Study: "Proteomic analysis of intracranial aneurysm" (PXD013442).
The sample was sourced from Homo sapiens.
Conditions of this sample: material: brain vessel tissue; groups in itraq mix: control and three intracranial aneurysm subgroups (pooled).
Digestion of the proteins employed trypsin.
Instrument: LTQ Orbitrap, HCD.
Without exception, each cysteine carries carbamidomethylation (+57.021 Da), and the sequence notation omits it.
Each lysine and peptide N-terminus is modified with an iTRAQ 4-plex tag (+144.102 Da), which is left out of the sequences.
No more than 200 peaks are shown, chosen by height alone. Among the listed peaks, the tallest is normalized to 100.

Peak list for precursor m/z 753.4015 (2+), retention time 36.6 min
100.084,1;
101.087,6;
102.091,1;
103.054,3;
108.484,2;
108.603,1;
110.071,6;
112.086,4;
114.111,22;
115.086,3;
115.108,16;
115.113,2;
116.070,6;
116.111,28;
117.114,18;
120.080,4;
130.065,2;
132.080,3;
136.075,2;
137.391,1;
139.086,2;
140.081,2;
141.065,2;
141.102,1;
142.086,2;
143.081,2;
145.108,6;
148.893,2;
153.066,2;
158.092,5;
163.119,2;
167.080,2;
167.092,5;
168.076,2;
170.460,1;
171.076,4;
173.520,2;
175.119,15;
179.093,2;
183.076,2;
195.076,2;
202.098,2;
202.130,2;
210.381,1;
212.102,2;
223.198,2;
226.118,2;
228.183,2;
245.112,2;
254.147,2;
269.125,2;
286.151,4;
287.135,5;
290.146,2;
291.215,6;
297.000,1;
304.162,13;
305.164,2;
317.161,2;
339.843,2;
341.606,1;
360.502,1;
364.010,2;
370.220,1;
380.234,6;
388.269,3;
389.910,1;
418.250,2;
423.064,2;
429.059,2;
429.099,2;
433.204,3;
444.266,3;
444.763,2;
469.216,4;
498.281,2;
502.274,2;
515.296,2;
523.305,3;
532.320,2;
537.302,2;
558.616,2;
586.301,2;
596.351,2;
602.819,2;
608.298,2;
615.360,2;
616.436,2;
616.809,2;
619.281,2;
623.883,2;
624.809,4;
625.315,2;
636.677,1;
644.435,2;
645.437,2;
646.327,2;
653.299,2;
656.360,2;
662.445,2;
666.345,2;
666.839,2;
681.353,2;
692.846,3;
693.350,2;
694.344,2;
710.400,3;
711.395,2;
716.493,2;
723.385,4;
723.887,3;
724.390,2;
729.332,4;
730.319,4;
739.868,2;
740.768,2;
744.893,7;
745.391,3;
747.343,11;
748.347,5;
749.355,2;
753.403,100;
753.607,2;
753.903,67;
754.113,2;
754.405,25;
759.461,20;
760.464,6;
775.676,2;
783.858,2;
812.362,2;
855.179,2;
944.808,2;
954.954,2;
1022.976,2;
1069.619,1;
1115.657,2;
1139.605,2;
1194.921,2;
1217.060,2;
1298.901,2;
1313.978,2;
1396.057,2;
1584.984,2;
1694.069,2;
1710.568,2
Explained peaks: [(175.119, "y1"), (304.162, "y2"), (433.204, "y3"), (619.281, "y4"), (747.343, "y5"), (624.809, "y8++"), (644.435, "b3"), (759.461, "b4"), (380.234, "b4++"), (444.266, "b5++"), (537.302, "b6++"), (666.345, "b8++"), (158.092, "y1-NH3"), (286.151, "y2-H2O"), (287.135, "y2-NH3"), (729.332, "y5-H2O"), (730.319, "y5-NH3"), (616.436, "a3"), (744.893, "precursor-NH3++"), (753.403, "precursor++"), (502.274, "NKD internal"), (112.086, "R-NH3 immonium"), (145.108, "whole tag"), (114.111, "tag reporter"), (115.108, "tag reporter"), (115.113, "tag reporter"), (116.111, "tag reporter"), (117.114, "tag reporter"), (305.164, "y2 isotope"), (444.763, "b5++ isotope"), (625.315, "y8++ isotope"), (645.437, "b3 isotope"), (745.391, "precursor-NH3++ isotope"), (748.347, "y5 isotope"), (749.355, "y5 2nd isotope"), (753.903, "precursor++ isotope"), (754.405, "precursor++ 2nd isotope"), (760.464, "b4 isotope")]
Candidate: LNKDQWEER (0.99)
Molecular formula: C60[13C]6H104N18[15N]2O20 | Share of listed intensity explained: 65% | Bonds covered: 7 of 8 | From protein: Moesin (MSN, P26038) | Residues: 163-171 | Taxon: Homo sapiens | Neutral mass: 1504.788 Da | Stretches of unproven order: N2-K3